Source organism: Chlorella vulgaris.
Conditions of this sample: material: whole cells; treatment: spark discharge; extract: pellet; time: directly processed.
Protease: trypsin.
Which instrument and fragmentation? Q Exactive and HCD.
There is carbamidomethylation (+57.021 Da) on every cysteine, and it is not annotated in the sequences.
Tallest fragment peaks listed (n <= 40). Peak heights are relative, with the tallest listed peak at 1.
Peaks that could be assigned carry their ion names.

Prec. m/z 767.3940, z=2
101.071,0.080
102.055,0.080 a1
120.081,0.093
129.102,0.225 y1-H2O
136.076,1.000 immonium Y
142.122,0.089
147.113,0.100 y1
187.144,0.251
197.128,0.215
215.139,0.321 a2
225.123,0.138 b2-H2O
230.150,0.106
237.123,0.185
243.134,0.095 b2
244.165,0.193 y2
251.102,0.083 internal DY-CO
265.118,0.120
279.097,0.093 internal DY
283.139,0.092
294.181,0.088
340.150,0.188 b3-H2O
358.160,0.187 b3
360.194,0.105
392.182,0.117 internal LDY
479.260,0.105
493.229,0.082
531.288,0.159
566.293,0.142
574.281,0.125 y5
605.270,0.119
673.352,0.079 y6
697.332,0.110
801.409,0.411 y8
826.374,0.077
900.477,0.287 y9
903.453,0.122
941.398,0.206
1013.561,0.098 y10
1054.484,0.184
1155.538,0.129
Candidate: ELDYLVGAVSNEPK
P(correct): 99%
Modified residues: none; Calculated monoisotopic mass: 1532.7722 Da; Mass error: +0.8 ppm; Matched intensity: 57%; Taxon: Chlorella vulgaris; Order not fixed by the main ion series: E1-L2, G7-A8, S10-E12
Further peaks fit a co-eluting peptide: LTYTLDEMSGQFK/2 at m/z 766.87, with 294.181 [y2] | 479.260 [y4] | 566.293 [y5] | 697.332 [y6] | 826.374 [y7] | 941.398 [y8] | 1054.484 [y9] | 1155.538 [y10]